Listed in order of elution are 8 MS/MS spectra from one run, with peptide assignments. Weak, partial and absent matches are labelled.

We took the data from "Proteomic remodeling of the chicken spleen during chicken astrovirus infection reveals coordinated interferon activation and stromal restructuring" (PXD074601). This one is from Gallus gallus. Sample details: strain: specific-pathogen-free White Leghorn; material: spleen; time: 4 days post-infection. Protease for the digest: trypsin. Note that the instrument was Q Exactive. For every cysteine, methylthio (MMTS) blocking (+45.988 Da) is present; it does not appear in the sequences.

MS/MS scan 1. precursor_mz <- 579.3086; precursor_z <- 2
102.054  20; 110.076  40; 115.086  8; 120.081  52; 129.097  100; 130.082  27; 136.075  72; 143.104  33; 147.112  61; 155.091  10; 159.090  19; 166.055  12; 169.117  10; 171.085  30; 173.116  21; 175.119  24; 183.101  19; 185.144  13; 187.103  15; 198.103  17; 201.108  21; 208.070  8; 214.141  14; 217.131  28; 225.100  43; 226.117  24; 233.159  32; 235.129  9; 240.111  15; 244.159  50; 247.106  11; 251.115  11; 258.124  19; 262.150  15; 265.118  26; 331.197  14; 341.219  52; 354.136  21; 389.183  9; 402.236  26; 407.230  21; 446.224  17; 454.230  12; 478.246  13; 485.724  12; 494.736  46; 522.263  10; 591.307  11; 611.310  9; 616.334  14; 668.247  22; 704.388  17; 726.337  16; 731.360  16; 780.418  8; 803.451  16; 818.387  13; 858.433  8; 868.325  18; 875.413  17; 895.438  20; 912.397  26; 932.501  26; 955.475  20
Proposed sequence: SHEVISLESR as its M+1 isotope 90%
Chemical formula: C48H81N15O18
Calculated mass: 1155.5884 Da
Bonds covered: 6 of 9
Source protein: Centrosomal protein 135 (CEP135, A0A8V0YR31)
Location: 253-262
Residues the ladder does not order: S1-H2, S6-E8
Marked peaks:
102.054	Imm-E
175.119	y(1)
225.100	b(2)
262.150	y(2)
354.136	b(3)
402.236	y(7)++
591.307	y(5)
704.388	y(6)
803.451	y(7)
895.438	b(8)
932.501	y(8)

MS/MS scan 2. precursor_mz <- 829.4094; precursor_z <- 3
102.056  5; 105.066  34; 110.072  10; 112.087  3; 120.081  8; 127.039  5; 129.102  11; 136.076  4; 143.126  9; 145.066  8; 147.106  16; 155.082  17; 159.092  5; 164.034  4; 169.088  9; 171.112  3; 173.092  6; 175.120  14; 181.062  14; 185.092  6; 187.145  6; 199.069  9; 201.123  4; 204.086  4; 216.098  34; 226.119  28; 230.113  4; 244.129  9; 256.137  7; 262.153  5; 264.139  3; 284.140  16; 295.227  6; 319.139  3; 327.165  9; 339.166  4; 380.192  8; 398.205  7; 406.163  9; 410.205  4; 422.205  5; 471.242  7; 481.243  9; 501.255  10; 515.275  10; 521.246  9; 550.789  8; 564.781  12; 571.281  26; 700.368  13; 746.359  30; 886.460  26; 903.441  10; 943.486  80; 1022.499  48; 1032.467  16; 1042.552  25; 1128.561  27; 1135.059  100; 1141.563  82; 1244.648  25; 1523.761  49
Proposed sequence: SQPGAPSQAHPWVPAGSEGQPGSVR as its M+2 isotope 85%; else something unlisted 15%
Chemical formula: C107H162N34O35
Calculated mass: 2483.1942 Da
Bonds covered: 6 of 24
Source protein: KN motif and ankyrin repeat domains 3 (KANK3, A0A8V1AIP0)
Location: 167-191
Residues the ladder does not order: S1-Q2, P3-A5, P6-H10, P11-V13, P14-E18, G19-V24
Marked peaks:
102.056	Imm-E
110.072	Imm-H
112.087	Imm-R-NH3
155.082	internal PG
159.092	Imm-W
175.120	y(1)
185.092	internal PS
199.069	b(2)-NH3
216.098	b(2)
226.119	internal QP
244.129	internal GSV
284.140	internal PW
410.205	internal PGAPS
521.246	b(11)-NH3++
571.281	y(12)++
700.368	y(7)
1022.499	y(20)++
1135.059	y(23)++
1141.563	y(12)
1523.761	y(15)

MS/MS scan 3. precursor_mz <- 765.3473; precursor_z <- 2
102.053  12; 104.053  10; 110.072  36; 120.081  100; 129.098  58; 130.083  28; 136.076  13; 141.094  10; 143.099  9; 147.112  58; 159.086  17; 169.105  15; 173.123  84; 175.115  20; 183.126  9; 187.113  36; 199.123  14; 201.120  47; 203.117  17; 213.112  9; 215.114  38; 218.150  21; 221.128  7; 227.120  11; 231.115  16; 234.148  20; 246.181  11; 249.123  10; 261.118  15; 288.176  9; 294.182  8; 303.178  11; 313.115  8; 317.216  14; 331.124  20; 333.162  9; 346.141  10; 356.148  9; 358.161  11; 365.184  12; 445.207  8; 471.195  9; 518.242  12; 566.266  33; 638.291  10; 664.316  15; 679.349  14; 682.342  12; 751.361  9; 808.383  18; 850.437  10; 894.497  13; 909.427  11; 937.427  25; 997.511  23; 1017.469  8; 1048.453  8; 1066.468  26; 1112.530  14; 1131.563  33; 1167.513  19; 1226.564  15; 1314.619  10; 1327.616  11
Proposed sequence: VDFTEEEISNMSK as its M+1 isotope 99%
Chemical formula: C64H101N15O26S
Calculated mass: 1527.6763 Da
Bonds covered: 9 of 12
Source protein: IQ motif containing GTPase activating protein 2 (IQGAP2, A0A8V0Y7K9)
Location: 172-184
Residues the ladder does not order: V1-F3, S9-N10
Marked peaks:
104.053	Imm-M
120.081	Imm-F
147.112	y(1)
234.148	y(2)
365.184	y(3)
445.207	b(4)-H2O
566.266	y(5)
679.349	y(6)
808.383	y(7)
937.427	y(8)
1048.453	y(9)-H2O
1066.468	y(9)
1167.513	y(10)

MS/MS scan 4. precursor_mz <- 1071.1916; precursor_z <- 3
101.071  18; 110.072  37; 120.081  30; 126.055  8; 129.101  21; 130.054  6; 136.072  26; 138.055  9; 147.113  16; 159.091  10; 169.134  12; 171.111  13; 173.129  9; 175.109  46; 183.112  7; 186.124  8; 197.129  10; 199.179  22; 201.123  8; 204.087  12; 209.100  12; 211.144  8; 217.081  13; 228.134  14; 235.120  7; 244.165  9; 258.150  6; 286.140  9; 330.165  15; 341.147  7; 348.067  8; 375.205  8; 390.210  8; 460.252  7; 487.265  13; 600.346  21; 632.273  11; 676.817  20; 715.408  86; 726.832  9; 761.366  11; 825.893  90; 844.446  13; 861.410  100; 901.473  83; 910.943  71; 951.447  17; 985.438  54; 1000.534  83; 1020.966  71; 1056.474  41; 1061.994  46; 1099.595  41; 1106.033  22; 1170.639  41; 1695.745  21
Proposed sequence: IITVEDHYHEGGIGEAVCAAVVGEPGVTVSR as its M+1 isotope 90%
Chemical formula: C138H220N38O46S2
Calculated mass: 3209.5485 Da
Bonds covered: 11 of 30
Source protein: Transketolase (TKT, F1P1A5)
Location: 556-586
Residues the ladder does not order: I1-G14, P25-R31
Marked peaks:
110.072	Imm-H
171.111	internal GI
173.129	internal TV-CO
183.112	internal TV-H2O
199.179	a(2)
201.123	internal TV
228.134	internal GGI
286.140	internal VGE
330.165	internal TVE
341.147	internal GEPG
600.346	y(6)-H2O
715.408	y(7)
761.366	b(14)++
825.893	b(15)++
844.446	y(8)
861.410	b(16)++
901.473	y(9)
910.943	b(17)++
985.438	b(18)++
1000.534	y(10)
1020.966	b(19)++
1056.474	b(20)++
1099.595	y(11)
1106.033	b(21)++
1170.639	y(12)

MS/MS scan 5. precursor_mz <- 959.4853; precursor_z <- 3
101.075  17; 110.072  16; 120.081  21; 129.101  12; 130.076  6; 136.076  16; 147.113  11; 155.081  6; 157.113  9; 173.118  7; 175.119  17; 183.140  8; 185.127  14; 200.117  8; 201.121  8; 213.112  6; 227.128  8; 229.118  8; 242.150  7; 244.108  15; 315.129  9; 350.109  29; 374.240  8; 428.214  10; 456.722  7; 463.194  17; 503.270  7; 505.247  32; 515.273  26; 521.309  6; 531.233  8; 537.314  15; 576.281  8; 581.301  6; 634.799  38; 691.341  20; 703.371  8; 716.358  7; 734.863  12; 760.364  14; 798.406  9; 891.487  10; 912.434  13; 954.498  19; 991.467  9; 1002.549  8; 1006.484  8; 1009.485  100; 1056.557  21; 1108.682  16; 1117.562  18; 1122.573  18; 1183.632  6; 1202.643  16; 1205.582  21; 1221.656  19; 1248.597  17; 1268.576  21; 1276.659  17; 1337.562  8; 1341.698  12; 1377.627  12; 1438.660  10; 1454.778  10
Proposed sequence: KGSGGPPPGGVDFDLSSVVLPPGQDGPWR as its M+1 isotope 90%
Chemical formula: C129H195N35O40
Calculated mass: 2874.4301 Da
Bonds covered: 10 of 28
Source protein: FERM domain containing kindlin 3 (FERMT3, A0A8V0X5F9)
Location: 206-234
Residues the ladder does not order: K1-P7, P8-D12, F13-D14, S17-V19, P22-D25, G26-W28
Marked peaks:
120.081	Imm-F
175.119	y(1)
456.722	y(8)++
505.247	y(9)++
515.273	y(4)
581.301	b(7)
634.799	b(14)++
691.341	b(15)++
734.863	b(16)++
912.434	y(8)
991.467	y(9)-H2O
1006.484	b(12)
1009.485	y(9)
1122.573	y(10)
1268.576	b(14)

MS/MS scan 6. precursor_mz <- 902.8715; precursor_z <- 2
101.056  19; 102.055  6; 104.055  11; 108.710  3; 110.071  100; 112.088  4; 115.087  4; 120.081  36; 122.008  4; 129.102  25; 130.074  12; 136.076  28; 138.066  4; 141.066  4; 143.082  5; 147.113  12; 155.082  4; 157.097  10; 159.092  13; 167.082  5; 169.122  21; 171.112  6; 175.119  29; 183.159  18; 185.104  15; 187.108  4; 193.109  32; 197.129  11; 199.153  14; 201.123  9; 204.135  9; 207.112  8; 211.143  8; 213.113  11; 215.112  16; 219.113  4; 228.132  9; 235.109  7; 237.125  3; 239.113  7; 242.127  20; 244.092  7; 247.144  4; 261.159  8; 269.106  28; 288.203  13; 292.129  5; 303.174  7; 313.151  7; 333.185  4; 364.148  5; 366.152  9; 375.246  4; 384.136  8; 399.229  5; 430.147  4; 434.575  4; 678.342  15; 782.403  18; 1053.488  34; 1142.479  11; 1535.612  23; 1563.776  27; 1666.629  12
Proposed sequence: HMDFMSDFDMMLQR as its M+1 isotope 75%; else something unlisted 25%
Marked peaks:
104.055	Imm-M
110.071	Imm-H
112.088	Imm-R-NH3
120.081	Imm-F
175.119	y(1)
269.106	b(2)
303.174	y(2)
384.136	b(3)
399.229	y(3)-NH3
678.342	y(5)
1142.479	y(9)
1535.612	y(12)

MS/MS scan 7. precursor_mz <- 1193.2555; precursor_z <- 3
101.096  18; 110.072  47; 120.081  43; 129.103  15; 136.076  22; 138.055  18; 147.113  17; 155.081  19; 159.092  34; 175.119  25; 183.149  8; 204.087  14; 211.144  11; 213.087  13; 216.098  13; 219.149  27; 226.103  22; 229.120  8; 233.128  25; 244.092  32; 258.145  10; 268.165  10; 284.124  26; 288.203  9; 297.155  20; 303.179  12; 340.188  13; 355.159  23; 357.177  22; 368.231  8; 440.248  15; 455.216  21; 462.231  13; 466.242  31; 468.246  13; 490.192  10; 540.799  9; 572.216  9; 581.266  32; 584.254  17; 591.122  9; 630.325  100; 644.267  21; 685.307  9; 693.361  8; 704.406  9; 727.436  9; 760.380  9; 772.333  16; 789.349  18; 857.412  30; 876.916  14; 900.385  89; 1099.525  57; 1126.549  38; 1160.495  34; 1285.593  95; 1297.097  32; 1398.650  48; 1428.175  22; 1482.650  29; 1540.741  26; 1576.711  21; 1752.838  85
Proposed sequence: NELQTDKPVTPLEDELPDAALWNQYLDYQR as its M+3 isotope 90%
Chemical formula: C159H240N40O54
Calculated mass: 3573.7264 Da
Bonds covered: 11 of 29
Source protein: Sugar phosphate phosphatase (CCDC170, A0A8V0XT60)
Location: 67-96
Residues the ladder does not order: N1-E2, Q4-L16, P17-D18, A19-L21, N23-Q24, Y25-L26
Marked peaks:
136.076	Imm-Y
159.092	Imm-W
175.119	y(1)
216.098	a(2)
244.092	b(2)
284.124	internal PDA
303.179	y(2)
340.188	internal PLE
355.159	internal PDAA
357.177	b(3)
440.248	internal DKPV
455.216	b(8)-NH3++
466.242	y(3)
468.246	internal PDAAL
581.266	y(4)
584.254	internal PLEDE
857.412	y(6)
876.916	y(14)++
1099.525	y(8)
1285.593	y(9)
1540.741	y(12)
1752.838	y(14)

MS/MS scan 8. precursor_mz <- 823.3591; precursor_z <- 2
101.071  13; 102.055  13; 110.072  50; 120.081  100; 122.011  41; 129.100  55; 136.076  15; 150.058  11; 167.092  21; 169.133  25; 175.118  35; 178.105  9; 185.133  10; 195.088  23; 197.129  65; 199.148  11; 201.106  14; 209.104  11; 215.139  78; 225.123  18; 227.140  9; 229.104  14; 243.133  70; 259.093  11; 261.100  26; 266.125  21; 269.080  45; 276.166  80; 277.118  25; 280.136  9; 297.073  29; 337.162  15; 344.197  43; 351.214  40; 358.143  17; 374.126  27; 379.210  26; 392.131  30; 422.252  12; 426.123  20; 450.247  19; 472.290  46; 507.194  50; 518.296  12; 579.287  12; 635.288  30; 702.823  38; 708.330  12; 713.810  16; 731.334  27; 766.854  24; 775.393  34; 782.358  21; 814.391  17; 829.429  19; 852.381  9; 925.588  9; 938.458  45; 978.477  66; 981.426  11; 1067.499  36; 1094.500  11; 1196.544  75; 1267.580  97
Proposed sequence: ELCFEPVFKPMEM 99%
Chemical formula: C74H112N14O20S4
Calculated mass: 1644.7060 Da
Bonds covered: 7 of 12
Source protein: Microtubule-associated protein (MAP4, A0A8V1A3F3)
Location: 128-140
Peptide ends: one end was not made by the enzyme
Residues the ladder does not order: E1-L2, F4-E5, P6-V7, P10-E12
Marked peaks:
102.055	a(1)
120.081	Imm-F
150.058	y(1)
215.139	a(2)
225.123	b(2)-H2O
243.133	b(2)
344.197	internal PVF
358.143	internal PME
392.131	b(3)
472.290	internal PVFK
507.194	y(4)
635.288	y(5)
782.358	y(6)
978.477	y(8)